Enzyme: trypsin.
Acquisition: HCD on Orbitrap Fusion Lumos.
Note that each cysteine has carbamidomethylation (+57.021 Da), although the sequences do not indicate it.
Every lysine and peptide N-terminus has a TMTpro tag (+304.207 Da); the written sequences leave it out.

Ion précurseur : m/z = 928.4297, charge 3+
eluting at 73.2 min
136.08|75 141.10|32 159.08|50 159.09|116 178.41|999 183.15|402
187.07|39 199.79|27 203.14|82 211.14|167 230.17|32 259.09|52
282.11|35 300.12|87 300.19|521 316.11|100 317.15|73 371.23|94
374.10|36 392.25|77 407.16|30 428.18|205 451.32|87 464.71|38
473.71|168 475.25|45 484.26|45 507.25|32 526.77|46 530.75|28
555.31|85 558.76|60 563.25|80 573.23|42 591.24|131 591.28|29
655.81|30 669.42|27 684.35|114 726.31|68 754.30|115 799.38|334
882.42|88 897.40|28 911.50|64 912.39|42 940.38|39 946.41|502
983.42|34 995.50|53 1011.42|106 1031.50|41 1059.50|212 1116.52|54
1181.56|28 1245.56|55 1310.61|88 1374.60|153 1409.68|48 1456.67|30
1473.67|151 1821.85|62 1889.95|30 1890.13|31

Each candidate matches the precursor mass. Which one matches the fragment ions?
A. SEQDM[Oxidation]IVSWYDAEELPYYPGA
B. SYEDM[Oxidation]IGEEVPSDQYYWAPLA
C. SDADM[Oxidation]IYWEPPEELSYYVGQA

Option B. Number of matched b and y ions: 1 for A, 15 for B and 2 for C.

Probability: 0.99
Interpreted peaks: Y immonium = 136.08, internal GE-CO = 159.08, W immonium = 159.09, internal PL-CO = 183.15, internal GE = 187.07, y2 = 203.14, internal PL = 211.14, internal EE = 259.09, internal PSD-H2O = 282.11, internal PSD = 300.12, y3 = 300.19, internal GEE = 316.11, y4 = 371.23, b1 = 392.25, internal DQY = 407.16, internal PSDQ = 428.18, b2 = 555.31, internal PSDQY = 591.24, b3 = 684.35, internal PSDQYY = 754.30, b4 = 799.38, b5-CH4SO = 882.42, b5 = 946.41, b6-CH4SO = 995.50, a6 = 1031.50, b6 = 1059.50, b7 = 1116.52, b8-CH4SO = 1181.56, b8 = 1245.56, y11 = 1310.61, b9 = 1374.60, y12 = 1409.68, b10 = 1473.67